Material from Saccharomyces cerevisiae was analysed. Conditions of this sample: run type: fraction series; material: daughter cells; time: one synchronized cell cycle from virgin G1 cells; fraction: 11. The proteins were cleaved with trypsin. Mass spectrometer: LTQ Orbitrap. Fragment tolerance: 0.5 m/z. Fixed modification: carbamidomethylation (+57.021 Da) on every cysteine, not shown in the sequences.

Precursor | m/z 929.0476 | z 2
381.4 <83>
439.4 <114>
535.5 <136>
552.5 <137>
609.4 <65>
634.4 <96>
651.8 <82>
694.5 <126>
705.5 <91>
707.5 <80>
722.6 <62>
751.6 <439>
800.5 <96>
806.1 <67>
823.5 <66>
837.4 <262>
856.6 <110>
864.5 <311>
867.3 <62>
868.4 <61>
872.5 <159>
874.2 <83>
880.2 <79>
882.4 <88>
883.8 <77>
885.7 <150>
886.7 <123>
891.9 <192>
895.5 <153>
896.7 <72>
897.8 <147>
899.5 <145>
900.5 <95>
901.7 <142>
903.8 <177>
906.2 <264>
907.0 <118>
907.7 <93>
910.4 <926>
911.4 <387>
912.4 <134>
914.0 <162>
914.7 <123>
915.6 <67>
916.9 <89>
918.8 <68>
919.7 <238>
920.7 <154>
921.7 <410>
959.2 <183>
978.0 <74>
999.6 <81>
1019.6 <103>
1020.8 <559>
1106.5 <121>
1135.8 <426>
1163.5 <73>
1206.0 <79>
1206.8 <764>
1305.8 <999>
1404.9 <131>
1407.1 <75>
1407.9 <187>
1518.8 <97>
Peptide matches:
* IPQNVVADVGIGSIISLR[Label:13C(6)] (99%)
PTMs: a heavy SILAC label on R18
Elemental formula: C76[13C]6H143N23O25
Intensity explained: 45%
Bonds covered: 10 of 17
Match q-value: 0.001
Source protein: Dolichyl-phosphate-mannose--protein mannosyltransferase 1 (PMT1, P33775)
Residues: 319-336
Protein's organism: Saccharomyces cerevisiae
Residues whose order the peaks leave open: P2-N4, G12-I15, S16-R18
Ion assignments:
y(3): 381.4
b(5)-NH3: 535.5
b(5): 552.5
b(6)-NH3: 634.4
y(6) or a(7): 694.5
b(7)-NH3: 705.5
b(7): 722.6
y(7): 751.6
b(8): 837.4
y(8): 864.5
y(17)++: 872.5
b(9)-H2O: 918.8
y(9): 921.7
y(10): 1020.8
y(11): 1135.8
y(12): 1206.8
y(13): 1305.8
y(14): 1404.9